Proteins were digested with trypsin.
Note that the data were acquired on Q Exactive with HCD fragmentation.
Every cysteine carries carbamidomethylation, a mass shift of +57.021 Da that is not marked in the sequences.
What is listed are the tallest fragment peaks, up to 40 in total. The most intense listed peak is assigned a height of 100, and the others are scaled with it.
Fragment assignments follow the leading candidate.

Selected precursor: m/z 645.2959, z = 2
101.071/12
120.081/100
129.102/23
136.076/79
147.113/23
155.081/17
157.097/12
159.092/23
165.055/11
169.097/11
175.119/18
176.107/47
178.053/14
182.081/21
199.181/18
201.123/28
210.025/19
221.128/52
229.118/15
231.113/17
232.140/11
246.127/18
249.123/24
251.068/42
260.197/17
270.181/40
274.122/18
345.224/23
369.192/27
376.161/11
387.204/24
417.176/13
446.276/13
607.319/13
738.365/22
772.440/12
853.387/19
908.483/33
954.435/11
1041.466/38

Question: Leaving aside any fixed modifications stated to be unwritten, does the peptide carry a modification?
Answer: The answer is no.

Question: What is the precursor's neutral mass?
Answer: The calculation (m/z − 1.00728) × 2 returns 1288.577 Da.

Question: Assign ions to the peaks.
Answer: y1+ = 175.12, y2+ = 232.14, y3+ = 345.22, y5+ = 607.32, y6+ = 738.37, y7+ = 853.39, y8+ = 954.44, y9+ = 1041.47, b2+ = 249.12, b2-H2O+ = 231.11, a2+ = 221.13, imm(F) = 120.08

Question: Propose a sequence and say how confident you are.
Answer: FTSTDMFDLGR
Confidence: very strong, 99%